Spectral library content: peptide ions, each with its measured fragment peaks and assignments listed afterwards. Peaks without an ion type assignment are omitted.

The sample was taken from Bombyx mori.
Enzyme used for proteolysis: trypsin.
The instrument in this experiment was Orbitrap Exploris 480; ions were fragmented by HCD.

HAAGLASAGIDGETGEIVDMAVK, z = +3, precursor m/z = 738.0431
peak_mz:159.076 rel_int:19 ann:internal AS
peak_mz:171.113 rel_int:25 ann:internal GL
peak_mz:173.056 rel_int:8 ann:internal DG
peak_mz:181.110 rel_int:9 ann:a2
peak_mz:187.071 rel_int:21 ann:internal GE
peak_mz:209.104 rel_int:30 ann:b2
peak_mz:229.118 rel_int:8 ann:internal ID
peak_mz:242.150 rel_int:11 ann:internal AGL
peak_mz:246.182 rel_int:17 ann:y2
peak_mz:286.141 rel_int:14 ann:internal GID
peak_mz:288.119 rel_int:19 ann:internal GET
peak_mz:295.657 rel_int:14 ann:b7-H2O++
peak_mz:300.156 rel_int:8 ann:internal GEI
peak_mz:302.100 rel_int:12 ann:internal DGE
peak_mz:317.219 rel_int:17 ann:y3
peak_mz:318.112 rel_int:11 ann:internal DMA
peak_mz:331.175 rel_int:21 ann:b8-H2O++
peak_mz:337.161 rel_int:9 ann:b4
peak_mz:368.691 rel_int:15 ann:b9++
peak_mz:417.181 rel_int:12 ann:internal VDMA
peak_mz:422.252 rel_int:10 ann:a5
peak_mz:448.260 rel_int:26 ann:y4
peak_mz:450.248 rel_int:26 ann:b5
peak_mz:521.285 rel_int:37 ann:b6
peak_mz:563.289 rel_int:35 ann:y5
peak_mz:590.307 rel_int:25 ann:b7-H2O
peak_mz:608.315 rel_int:27 ann:b7
peak_mz:661.342 rel_int:14 ann:b8-H2O
peak_mz:662.355 rel_int:41 ann:y6
peak_mz:679.354 rel_int:22 ann:b8
peak_mz:718.362 rel_int:14 ann:b9-H2O
peak_mz:736.375 rel_int:100 ann:b9
peak_mz:775.440 rel_int:30 ann:y7
peak_mz:821.468 rel_int:8 ann:a10
peak_mz:849.459 rel_int:25 ann:b10
peak_mz:961.503 rel_int:44 ann:y9
peak_mz:964.489 rel_int:18 ann:b11
peak_mz:1021.509 rel_int:12 ann:b12
peak_mz:1062.552 rel_int:32 ann:y10
peak_mz:1150.549 rel_int:15 ann:b13
peak_mz:1248.611 rel_int:14 ann:y12
peak_mz:1363.640 rel_int:18 ann:y13
P(correct): 90%

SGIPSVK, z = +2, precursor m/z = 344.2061
peak_mz:84.081 rel_int:3 ann:imm(K-NH3)
peak_mz:86.097 rel_int:100 ann:imm(L/I)
peak_mz:117.066 rel_int:5 ann:a2
peak_mz:129.102 rel_int:6 ann:y1-H2O
peak_mz:130.086 rel_int:3 ann:y1-NH3
peak_mz:145.061 rel_int:6 ann:b2
peak_mz:147.113 rel_int:9 ann:y1
peak_mz:157.097 rel_int:2 ann:internal PS-CO
peak_mz:167.082 rel_int:6 ann:internal PS-H2O
peak_mz:185.092 rel_int:9 ann:internal PS
peak_mz:215.637 rel_int:4 ann:y4++
peak_mz:228.171 rel_int:1 ann:y2-H2O
peak_mz:246.181 rel_int:10 ann:y2
peak_mz:258.145 rel_int:1 ann:b3
peak_mz:266.150 rel_int:9 ann:internal PSV-H2O
peak_mz:284.161 rel_int:5 ann:internal PSV
peak_mz:315.203 rel_int:2 ann:y3-H2O
peak_mz:333.214 rel_int:9 ann:y3
peak_mz:412.256 rel_int:5 ann:y4-H2O
peak_mz:430.266 rel_int:46 ann:y4
peak_mz:543.350 rel_int:3 ann:y5
peak_mz:600.372 rel_int:4 ann:y6
P(correct): 99%

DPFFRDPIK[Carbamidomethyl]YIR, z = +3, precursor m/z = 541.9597
peak_mz:158.093 rel_int:6 ann:y1-NH3
peak_mz:175.119 rel_int:55 ann:y1
peak_mz:185.092 rel_int:57 ann:a2
peak_mz:213.087 rel_int:19 ann:b2
peak_mz:217.134 rel_int:16 ann:internal PF-CO
peak_mz:245.129 rel_int:7 ann:internal PF
peak_mz:249.160 rel_int:15 ann:internal YI-CO
peak_mz:272.135 rel_int:7 ann:internal RD
peak_mz:277.157 rel_int:7 ann:internal YI
peak_mz:288.203 rel_int:11 ann:y2
peak_mz:318.696 rel_int:9 ann:y4++
peak_mz:332.166 rel_int:21 ann:b5++
peak_mz:360.157 rel_int:7 ann:b3
peak_mz:419.202 rel_int:16 ann:internal FRD
peak_mz:423.764 rel_int:68 ann:y6++
peak_mz:451.267 rel_int:60 ann:y3
peak_mz:503.620 rel_int:9 ann:y11+++
peak_mz:503.955 rel_int:9 ann:y11+++ isotope
peak_mz:559.331 rel_int:12 ann:y8++
peak_mz:566.272 rel_int:24 ann:internal FFRD
peak_mz:632.863 rel_int:66 ann:y9++
peak_mz:636.383 rel_int:93 ann:y4
peak_mz:663.326 rel_int:65 ann:b5
peak_mz:706.396 rel_int:100 ann:y10++
peak_mz:754.923 rel_int:9 ann:y11++
peak_mz:778.352 rel_int:33 ann:b6
peak_mz:846.520 rel_int:37 ann:y6
P(correct): 90%